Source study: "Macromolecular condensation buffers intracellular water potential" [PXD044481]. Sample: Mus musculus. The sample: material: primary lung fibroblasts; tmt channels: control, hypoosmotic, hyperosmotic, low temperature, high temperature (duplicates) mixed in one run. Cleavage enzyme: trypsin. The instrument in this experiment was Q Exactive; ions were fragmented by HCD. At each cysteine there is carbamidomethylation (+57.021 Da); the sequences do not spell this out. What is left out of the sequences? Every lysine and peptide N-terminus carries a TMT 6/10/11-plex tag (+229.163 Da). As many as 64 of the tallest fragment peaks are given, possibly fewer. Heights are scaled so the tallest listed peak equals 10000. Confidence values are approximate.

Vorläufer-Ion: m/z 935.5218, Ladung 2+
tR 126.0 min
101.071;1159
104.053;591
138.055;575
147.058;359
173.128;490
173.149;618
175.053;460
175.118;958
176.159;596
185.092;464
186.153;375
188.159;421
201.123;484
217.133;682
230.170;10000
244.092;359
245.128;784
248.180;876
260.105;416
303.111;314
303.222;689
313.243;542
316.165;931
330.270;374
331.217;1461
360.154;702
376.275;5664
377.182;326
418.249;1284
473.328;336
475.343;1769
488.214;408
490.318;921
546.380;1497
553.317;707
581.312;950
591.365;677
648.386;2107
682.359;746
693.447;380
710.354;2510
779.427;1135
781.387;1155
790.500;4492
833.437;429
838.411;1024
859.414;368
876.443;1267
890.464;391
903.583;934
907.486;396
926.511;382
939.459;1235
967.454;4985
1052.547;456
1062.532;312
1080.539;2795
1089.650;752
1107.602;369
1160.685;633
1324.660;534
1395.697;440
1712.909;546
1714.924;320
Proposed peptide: TSYEAGELPFAVK
Match probability: 0.99
Modified residues: only the fixed ones
Formula: C81[13C]8H138N16[15N]2O25
Theoretical neutral mass: 1869.0290 Da
Error: +0.0 ppm
Backbone bonds with an ion: 12 of 12
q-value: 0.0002
From protein: Stonin-1 (Ston1, Q8CDJ8)
Species: Mus musculus
Neutral mass: 1869.029 Da
Matched peaks:
217.133: internal PF-CO
230.170: intact tag
245.128: internal PF
303.222: a_1
316.165: internal PFA
331.217: b_1
376.275: y_1
418.249: b_2
475.343: y_2
546.380: y_3
553.317: a_3
581.312: b_3
682.359: a_4
693.447: y_4
710.354: b_4
781.387: b_5
790.500: y_5
838.411: b_6
903.583: y_6
926.511: precursor-H2O 2+
939.459: a_7
967.454: b_7
1052.547: a_8
1062.532: b_8-H2O
1080.539: b_8
1089.650: y_8
1160.685: y_9
1324.660: b_10
1395.697: b_11